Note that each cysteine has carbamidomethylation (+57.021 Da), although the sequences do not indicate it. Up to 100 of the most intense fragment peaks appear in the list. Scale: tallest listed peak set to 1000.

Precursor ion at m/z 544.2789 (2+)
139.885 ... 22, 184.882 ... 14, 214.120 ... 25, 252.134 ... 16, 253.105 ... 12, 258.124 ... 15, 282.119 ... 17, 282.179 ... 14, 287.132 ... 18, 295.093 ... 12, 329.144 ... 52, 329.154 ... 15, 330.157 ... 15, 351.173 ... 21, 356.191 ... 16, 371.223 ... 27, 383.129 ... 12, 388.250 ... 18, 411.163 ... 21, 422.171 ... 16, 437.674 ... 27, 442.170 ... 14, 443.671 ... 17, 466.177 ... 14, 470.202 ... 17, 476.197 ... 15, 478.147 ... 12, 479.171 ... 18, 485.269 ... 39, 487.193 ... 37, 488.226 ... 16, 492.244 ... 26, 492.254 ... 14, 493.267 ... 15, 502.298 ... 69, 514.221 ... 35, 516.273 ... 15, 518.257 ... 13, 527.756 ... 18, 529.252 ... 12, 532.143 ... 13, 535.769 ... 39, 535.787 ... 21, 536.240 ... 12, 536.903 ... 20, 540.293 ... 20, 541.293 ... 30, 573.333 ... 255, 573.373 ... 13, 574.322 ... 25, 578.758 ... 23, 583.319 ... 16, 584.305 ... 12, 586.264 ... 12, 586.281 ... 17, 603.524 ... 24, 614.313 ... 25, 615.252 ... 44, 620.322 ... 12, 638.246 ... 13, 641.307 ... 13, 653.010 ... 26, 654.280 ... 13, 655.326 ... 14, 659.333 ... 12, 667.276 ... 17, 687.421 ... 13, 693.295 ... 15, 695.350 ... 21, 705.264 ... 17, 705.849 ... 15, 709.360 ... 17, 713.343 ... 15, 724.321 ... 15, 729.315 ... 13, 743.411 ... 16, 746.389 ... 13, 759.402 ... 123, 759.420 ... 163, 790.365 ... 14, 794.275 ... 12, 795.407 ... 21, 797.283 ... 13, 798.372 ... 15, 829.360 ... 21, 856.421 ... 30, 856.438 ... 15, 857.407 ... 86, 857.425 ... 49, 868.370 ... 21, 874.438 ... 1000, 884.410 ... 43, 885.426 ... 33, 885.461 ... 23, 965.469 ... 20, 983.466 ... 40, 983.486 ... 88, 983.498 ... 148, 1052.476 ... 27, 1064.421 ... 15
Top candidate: NVDWANQLK (prob. 99%)
Mods: none | Formula: C48H74N14O15 | Monoisotopic mass: 1086.5458 Da | Explained intensity: 50% | Cleavages seen: 5 of 8 | Measured neutral mass: 1086.543 Da
Ions assigned: 388.250: y3; 502.298: y4; 573.333: y5; 759.420: y6; 874.438: y7; 214.120: b2; 329.144: b3; 586.264: b5; 371.223: y3-NH3; 485.269: y4-NH3; 856.438: y7-H2O; 857.407: y7-NH3; 535.769: precursor-NH3^2+; 258.124: int WA; 356.191: int NQL; 487.193: int DWAN

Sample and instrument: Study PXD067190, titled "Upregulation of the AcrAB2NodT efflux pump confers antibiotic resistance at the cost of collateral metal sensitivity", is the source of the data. Organism of origin: Caulobacter vibrioides. The study asks what physiological cost comes from constitutive upregulation of the AcrAB2NodT efflux pump in a Caulobacter vibrioides tipR deletion mutant, which is sensitive to copper and other transition metals. Whole-cell proteomes of exponential-phase cultures, treated with copper for one hour, were analysed by LC-MS/MS. Sample conditions: material: whole cells (total protein fraction). Proteins were digested with trypsin. Spectra were acquired on timsTOF Pro.